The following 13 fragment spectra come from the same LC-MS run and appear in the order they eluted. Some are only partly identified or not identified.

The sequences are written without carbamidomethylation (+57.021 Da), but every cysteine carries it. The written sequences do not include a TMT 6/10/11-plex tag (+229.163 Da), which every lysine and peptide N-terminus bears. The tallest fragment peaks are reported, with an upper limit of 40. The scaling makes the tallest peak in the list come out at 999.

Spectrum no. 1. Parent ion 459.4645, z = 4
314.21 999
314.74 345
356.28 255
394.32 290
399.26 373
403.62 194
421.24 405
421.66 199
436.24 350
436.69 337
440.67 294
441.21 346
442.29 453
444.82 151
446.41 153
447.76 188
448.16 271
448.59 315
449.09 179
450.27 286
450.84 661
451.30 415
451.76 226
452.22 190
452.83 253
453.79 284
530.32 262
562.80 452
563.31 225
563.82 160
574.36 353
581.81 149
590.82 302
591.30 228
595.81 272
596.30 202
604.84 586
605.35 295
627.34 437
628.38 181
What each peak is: y3 +HSR (399.26), y4 +M (530.32), y5 +P (627.34), y10^2+ (562.80), b4 (574.36), b5^2+ +H (356.28), b7^2+ +GN(deam) (442.29), b10^2+ +STH (604.84), y5 M+1 (628.38)
Best hit: N(deam)GTAHGN(deam)STHPMHSR
Reliability: 0.95
Elemental formula: C71[13C]4H116N25[15N]O26S; Theoretical neutral mass: 1833.8379 Da; Cleavages seen: 6 of 14

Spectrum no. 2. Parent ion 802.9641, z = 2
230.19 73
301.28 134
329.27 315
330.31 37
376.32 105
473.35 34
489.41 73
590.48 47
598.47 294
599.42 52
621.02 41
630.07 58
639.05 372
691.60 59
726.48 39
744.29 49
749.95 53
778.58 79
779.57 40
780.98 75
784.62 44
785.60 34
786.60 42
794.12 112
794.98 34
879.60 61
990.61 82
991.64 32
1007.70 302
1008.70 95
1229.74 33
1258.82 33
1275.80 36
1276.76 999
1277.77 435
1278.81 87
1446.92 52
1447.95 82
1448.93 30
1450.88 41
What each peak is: y1 +K (376.32), y2 +L (489.41), y3 +T (590.48), y4 +T (691.60), y5 +S (778.58), y6 +T (879.60), y7 +Q (1007.70), y10 +PGN(deam) (1276.76), y10^2+ (639.05), b1 +V (329.27), b4 +PGN(deam) (598.47), b5 +Q (726.48), b10 (1229.74), y7-NH3 (990.61), y10-H2O (1258.82), y10-H2O^2+ (630.07), a1 (301.28), prec-H2O^2+ (794.12), b4 M+1 (599.42), y5 M+1 (779.57), y7-NH3 M+1 (991.64), y7 M+1 (1008.70), y10 M+1 (1277.77)
Best hit: VPGN(deam)QTSTTLK
Reliability: 0.98
Elemental formula: C64[13C]8H123N15[15N]2O23; Theoretical neutral mass: 1603.9187 Da; Cleavages seen: 8 of 10

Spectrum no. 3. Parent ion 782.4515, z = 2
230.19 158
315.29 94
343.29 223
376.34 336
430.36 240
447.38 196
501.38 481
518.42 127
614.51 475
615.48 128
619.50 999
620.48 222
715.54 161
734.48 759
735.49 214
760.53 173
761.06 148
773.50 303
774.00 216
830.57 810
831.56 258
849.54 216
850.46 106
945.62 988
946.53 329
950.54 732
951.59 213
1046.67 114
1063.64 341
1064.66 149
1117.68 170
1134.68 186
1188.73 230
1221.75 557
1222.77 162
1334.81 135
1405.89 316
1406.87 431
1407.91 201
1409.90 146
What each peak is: y1 +K (376.34), y2 +A (447.38), y3 +A (518.42), y4 +T (619.50), y5 +D (734.48), y6 +N(deam) (849.54), y7 +T (950.54), y8 +I (1063.64), y9 +A (1134.68), y10 +S (1221.75), b1 +L (343.29), b2 +S (430.36), b3 +A (501.38), b4 +I (614.51), b5 +T (715.54), b6 +N(deam) (830.57), b7 +D (945.62), b8 +T (1046.67), b9 +A (1117.68), b10 +A (1188.73), a1 (315.29), prec-H2O^2+ (773.50), b4 M+1 (615.48), y4 M+1 (620.48), y5 M+1 (735.49), y6 M+1 (850.46), b7 M+1 (946.53), y7 M+1 (951.59), y8 M+1 (1064.66), y10 M+1 (1222.77)
Best hit: LSAITN(deam)DTAAK
Reliability: 0.99
Elemental formula: C62[13C]8H120N14[15N]2O23; Theoretical neutral mass: 1562.8921 Da; Cleavages seen: 10 of 10

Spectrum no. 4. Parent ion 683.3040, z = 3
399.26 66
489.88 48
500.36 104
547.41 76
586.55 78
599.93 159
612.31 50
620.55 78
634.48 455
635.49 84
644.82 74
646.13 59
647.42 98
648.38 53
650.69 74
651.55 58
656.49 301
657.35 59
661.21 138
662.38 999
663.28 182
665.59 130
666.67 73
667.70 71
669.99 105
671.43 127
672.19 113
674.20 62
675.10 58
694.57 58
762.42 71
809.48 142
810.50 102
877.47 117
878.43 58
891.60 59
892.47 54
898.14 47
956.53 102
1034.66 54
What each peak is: y3 +SHR (399.26), y4 +T (500.36), y5 +F (647.42), y6 +N(deam) (762.42), y7 +D (877.47), y8^2+ +T (489.88), y10^2+ +M(ox)N (620.55), b3 +SMV (547.41), b4 +D (662.38), b5 +F (809.48), b6 +M(ox) (956.53), b8^2+ +NT (586.55), y5 M+1 (648.38), b4 M+1 (663.28), y7 M+1 (878.43)
Best hit: SMVDFM(ox)NTDN(deam)FTSHR
Reliability: 0.90
Elemental formula: C83[13C]4H131N22[15N]O30S2; Theoretical neutral mass: 2046.8978 Da; Cleavages seen: 10 of 14

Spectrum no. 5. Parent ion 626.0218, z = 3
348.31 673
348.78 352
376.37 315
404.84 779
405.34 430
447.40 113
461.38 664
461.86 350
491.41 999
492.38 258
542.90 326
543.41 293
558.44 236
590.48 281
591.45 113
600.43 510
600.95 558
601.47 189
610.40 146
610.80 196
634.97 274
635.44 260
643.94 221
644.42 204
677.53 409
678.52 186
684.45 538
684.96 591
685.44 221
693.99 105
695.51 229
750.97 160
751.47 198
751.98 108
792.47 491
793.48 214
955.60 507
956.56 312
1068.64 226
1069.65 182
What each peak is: y1 +K (376.37), y2 +D (491.41), y3 +V (590.48), y4 +S (677.53), y5 +N(deam) (792.47), y6 +Y (955.60), y7 +I (1068.64), b4 (558.44), b5^2+ +H (348.31), b6^2+ +I (404.84), b7^2+ +I (461.38), b8^2+ +Y (542.90), b9^2+ +N(deam) (600.43), b10^2+ +S (643.94), b12^2+ +VD (750.97), b10-H2O^2+ (634.97), b11-H2O^2+ (684.45), b5 or y10^2+ (695.51), y2 M+1 (492.38), y4 M+1 (678.52), y5 M+1 (793.48), y6 M+1 (956.56), y7 M+1 (1069.65)
Best hit: VGTAHIIYN(deam)SVDK
Reliability: 0.99
Elemental formula: C79[13C]8H140N18[15N]2O25; Theoretical neutral mass: 1875.0508 Da; Cleavages seen: 9 of 12

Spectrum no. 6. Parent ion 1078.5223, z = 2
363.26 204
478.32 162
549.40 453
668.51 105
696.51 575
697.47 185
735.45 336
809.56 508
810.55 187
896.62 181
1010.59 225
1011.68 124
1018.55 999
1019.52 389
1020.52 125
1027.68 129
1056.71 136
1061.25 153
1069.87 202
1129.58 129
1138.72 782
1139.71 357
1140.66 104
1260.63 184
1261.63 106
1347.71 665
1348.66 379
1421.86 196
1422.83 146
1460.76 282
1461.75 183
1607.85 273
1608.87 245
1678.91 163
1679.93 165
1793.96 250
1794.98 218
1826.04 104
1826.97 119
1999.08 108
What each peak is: no ion series assigned
Best hit: no confident match

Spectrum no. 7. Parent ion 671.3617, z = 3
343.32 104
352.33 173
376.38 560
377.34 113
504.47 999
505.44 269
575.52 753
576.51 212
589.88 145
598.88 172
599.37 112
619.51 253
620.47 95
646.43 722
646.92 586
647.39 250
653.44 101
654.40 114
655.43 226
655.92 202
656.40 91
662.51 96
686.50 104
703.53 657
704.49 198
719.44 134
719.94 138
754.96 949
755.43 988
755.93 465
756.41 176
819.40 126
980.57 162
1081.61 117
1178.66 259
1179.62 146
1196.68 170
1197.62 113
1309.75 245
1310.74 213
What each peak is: y1 +K (376.38), y2 +Q (504.47), y3 +A (575.52), y4 +Q (703.53), y4^2+ (352.33), b3 +FLE (619.51), b8 (1196.68), b8^2+ (598.88), b9 +I (1309.75), b9^2+ (655.43), b10^2+ +Q (719.44), b11^2+ +A (754.96), b12^2+ +Q (819.40), y4-NH3 (686.50), b8-H2O (1178.66), b8-H2O^2+ (589.88), b9-H2O^2+ (646.43), y2 M+1 (505.44), y3 M+1 (576.51), b3 M+1 (620.47), y4 M+1 (704.49), b8-H2O M+1 (1179.62), b8 M+1 (1197.62), b9 M+1 (1310.74)
Best hit: FLEPYN(deam)DSIQAQK
Reliability: 0.90
Elemental formula: C86[13C]8H144N18[15N]2O28; Theoretical neutral mass: 2011.0668 Da; Cleavages seen: 6 of 12

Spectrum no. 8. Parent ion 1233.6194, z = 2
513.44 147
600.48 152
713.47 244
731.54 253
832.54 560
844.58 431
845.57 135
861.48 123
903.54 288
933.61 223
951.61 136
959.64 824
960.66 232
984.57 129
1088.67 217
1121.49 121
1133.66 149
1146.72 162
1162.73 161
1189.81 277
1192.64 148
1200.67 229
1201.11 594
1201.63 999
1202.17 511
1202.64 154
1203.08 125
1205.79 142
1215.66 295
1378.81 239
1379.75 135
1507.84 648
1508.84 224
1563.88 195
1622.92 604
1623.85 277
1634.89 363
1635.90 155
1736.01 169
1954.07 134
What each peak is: y5 (832.54), y6 +A (903.54), y8 +NE (1146.72), y10 +TM (1378.81), y11 +E (1507.84), y12 +N(deam) (1622.92), y13 +L (1736.01), y15 +SM (1954.07), b3 +AVI (513.44), b4 +S (600.48), b5 +M (731.54), b6 +L (844.58), b7 +N(deam) (959.64), b8 +E (1088.67), b9 +T (1189.81), b12 +MNE (1563.88), b13 +A (1634.89), b5-H2O (713.47), b6 M+1 (845.57), b7 M+1 (960.66), y10 M+1 (1379.75), y11 M+1 (1508.84), y12 M+1 (1623.85), b13 M+1 (1635.90)
Best hit: AVISMLN(deam)ETMNEAPEETK
Reliability: 0.99
Elemental formula: C99[13C]8H178N22[15N]2O37S2; Theoretical neutral mass: 2465.2435 Da; Cleavages seen: 10 of 17

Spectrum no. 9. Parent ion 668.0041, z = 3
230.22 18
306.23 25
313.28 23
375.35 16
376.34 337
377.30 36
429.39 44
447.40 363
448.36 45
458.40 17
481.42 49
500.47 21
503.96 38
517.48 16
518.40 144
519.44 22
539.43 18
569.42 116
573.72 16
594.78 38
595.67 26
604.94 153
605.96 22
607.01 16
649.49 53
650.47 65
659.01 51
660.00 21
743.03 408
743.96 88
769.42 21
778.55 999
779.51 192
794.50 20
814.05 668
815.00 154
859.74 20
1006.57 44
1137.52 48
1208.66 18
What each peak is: y1 +K (376.34), y2 +A (447.40), y3 +A (518.40), y5 +EF (794.50), b7 (1006.57), b7^2+ (503.96), b8 +M (1137.52), b8^2+ (569.42), b9 +A (1208.66), b9^2+ (604.94), b11^2+ +EF (743.03), b12^2+ +A (778.55), b13^2+ +A (814.05), y2-H2O (429.39), y3-H2O (500.47), b12-H2O^2+ (769.42), y1 M+1 (377.30), y2 M+1 (448.36), y3 M+1 (519.44)
Best hit: EN(deam)GTTCLMAEFAAK
Reliability: 0.80
Competing matches: another sequence or form (prob. 0.20)

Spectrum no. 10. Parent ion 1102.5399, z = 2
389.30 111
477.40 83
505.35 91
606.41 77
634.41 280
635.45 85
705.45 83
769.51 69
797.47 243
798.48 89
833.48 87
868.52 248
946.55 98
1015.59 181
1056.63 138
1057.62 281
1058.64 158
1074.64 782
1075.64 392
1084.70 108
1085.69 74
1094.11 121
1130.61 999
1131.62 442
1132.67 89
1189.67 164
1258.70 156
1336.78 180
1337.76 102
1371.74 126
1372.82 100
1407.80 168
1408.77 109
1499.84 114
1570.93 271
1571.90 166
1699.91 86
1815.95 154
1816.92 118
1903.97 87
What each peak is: y3 +ITR (389.30), y6 +NSN(deam) (705.45), y7 +Q (833.48), y8 +L (946.55), y9 +Q (1074.64), y10 +D (1189.67), y11 +F (1336.78), y12 +A (1407.80), y13 +Y (1570.93), y14 +E (1699.91), y16 +GF (1903.97), b3 +AGF (505.35), b4 +E (634.41), b5 +Y (797.47), b6 +A (868.52), b7 +F (1015.59), b8 +D (1130.61), b9 +Q (1258.70), b10 +L (1371.74), b11 +Q (1499.84), b14 +NSN(deam) (1815.95), y9-H2O (1056.63), y9-NH3 (1057.62), a3 (477.40), a4 (606.41), a5 (769.51), b4 M+1 (635.45), b5 M+1 (798.48), y9-NH3 M+1 (1058.64), y9 M+1 (1075.64), b8 M+1 (1131.62), y11 M+1 (1337.76), b10 M+1 (1372.82), y12 M+1 (1408.77), y13 M+1 (1571.90), b14 M+1 (1816.92)
Best hit: AGFEYAFDQLQNSN(deam)ITR
Reliability: 0.95
Elemental formula: C95[13C]4H147N24[15N]O32; Theoretical neutral mass: 2203.0749 Da; Cleavages seen: 11 of 16

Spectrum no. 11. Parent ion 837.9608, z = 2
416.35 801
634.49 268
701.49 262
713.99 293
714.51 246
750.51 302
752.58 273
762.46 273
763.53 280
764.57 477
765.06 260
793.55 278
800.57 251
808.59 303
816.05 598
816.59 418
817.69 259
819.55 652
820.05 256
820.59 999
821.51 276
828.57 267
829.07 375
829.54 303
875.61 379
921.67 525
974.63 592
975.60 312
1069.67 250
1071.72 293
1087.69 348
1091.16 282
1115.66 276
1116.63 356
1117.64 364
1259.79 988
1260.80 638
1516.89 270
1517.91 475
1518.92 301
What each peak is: y6 (701.49), y7 +V (800.57), y10 +GTL (1071.72), y12 +ST (1259.79), b2 +AN(deam) (416.35), b6 (762.46), b7 +L (875.61), b8 +V (974.63), b9 +I (1087.69), b9-H2O (1069.67), prec-H2O^2+ (829.07), b8 M+1 (975.60), y12 M+1 (1260.80)
Best hit: AN(deam)STGTLVITNPTR
Reliability: 0.75
Competing matches: another sequence or form (prob. 0.25)

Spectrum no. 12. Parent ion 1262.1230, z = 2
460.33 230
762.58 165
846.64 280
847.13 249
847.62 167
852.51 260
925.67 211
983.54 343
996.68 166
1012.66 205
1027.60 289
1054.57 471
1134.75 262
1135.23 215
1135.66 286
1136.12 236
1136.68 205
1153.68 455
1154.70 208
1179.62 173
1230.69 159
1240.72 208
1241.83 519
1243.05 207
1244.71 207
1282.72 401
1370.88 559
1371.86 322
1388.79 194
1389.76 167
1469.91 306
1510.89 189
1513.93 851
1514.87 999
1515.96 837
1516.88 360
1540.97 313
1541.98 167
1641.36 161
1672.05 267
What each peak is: y4 (762.58), y5 +Y (925.67), y6 +A (996.68), y9 +GST (1241.83), y10 +E (1370.88), y11 +V (1469.91), y12 +A (1540.97), y13 +M (1672.05), b2 +DN(deam) (460.33), b5 +QTY (852.51), b6 +M (983.54), b7 +A (1054.57), b8 +V (1153.68), b9 +E (1282.72), b8-H2O (1135.66), b8 M+1 (1154.70), y10 M+1 (1371.86), y12 M+1 (1541.98)
Best hit: DN(deam)QTYMAVEGSTAYLLCK
Reliability: 0.90
Elemental formula: C104[13C]8H177N23[15N]2O36S2; Theoretical neutral mass: 2522.2439 Da; Cleavages seen: 9 of 17

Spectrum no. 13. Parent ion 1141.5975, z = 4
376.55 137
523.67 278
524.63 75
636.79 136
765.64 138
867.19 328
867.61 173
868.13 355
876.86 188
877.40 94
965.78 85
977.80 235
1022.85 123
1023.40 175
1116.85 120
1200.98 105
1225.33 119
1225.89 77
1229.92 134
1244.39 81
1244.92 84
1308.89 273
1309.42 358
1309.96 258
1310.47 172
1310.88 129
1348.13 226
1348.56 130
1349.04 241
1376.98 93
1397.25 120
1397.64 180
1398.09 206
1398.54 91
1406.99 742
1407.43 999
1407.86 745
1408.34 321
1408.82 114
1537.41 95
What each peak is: y1 +K (376.55), y2 +F (523.67), y3 +L (636.79), y4 +E (765.64), y6 +SL (965.78), y14^2+ (876.86), b12^2+ (867.19), b15^2+ +PTL (1022.85), b19^2+ (1244.39), b22^2+ +EPV (1406.99), b21-H2O^2+ (1348.56), b22-H2O^2+ (1398.09), y2 M+1 (524.63)
Best hit: APEDSN(deam)TTVTEKPTLGQEEEPVPYGGILDASLELFK
Reliability: 0.65
Competing matches: another sequence or form (prob. 0.35)

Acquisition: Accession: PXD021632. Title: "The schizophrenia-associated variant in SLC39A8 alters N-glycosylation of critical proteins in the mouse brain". Experimental condition: organism: Mus musculus; material: cerebral cortex; time: adult; extract: N-glycopeptides (HILIC and multi-lectin enrichment, PNGase F deglycosylated); fraction: 8. Enzymatic digestion was performed using trypsin. Measured on Orbitrap Fusion Lumos (CID). Fragment tolerance: 0.5 m/z.